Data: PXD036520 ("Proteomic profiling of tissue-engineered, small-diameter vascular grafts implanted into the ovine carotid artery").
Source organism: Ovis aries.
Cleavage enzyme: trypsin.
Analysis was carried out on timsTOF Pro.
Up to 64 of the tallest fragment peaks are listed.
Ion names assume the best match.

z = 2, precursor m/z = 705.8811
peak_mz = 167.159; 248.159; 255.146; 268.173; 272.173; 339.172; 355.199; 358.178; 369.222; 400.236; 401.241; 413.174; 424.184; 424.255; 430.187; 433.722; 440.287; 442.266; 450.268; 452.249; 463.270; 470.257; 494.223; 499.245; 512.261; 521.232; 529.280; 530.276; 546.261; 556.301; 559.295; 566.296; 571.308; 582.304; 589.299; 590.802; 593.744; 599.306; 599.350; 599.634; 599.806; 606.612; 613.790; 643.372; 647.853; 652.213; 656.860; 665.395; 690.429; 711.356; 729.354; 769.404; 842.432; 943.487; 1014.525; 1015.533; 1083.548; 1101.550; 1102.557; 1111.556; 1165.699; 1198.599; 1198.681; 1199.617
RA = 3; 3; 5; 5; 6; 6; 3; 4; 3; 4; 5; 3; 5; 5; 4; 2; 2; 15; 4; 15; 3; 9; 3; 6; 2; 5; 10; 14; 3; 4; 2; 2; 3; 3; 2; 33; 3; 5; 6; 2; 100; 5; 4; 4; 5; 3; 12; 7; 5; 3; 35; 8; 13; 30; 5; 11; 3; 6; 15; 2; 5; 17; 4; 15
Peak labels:
* 272.17 = y2 +PR
* 400.24 = y3 +Q
* 529.28 = y4 +E
* 729.35 = y6 +EA
* 842.43 = y7 +L
* 943.49 = y8 +T
* 1014.53 = y9 +A
* 1101.55 = y10 +S
* 1198.60 = y11 +P
* 599.81 = y11++
* 255.15 = y2-NH3
* 582.30 = y5-H2O
* 711.36 = y6-H2O
* 499.25 = y9-NH3++
* 1083.55 = y10-H2O
* 590.80 = y11-H2O++
* 450.27 = b5-H2O
* 599.31 = internal-PSATLE
Top candidate: VLPSATLEAEQPR
Reliability: very strong
PTMs: none
Chemical formula: C61H103N17O21
Precursor error: -2.7 ppm
Intensity explained: 53%
Bonds covered: 9 of 12
Protein: Superoxide dismutase 3 (SOD3, A0AC11D8X6)
Position in protein: 69-81
Organism: Ovis aries
Measured neutral mass: 1409.748 Da
Residues whose order the peaks leave open: V1-L2, E8-A9, P12-R13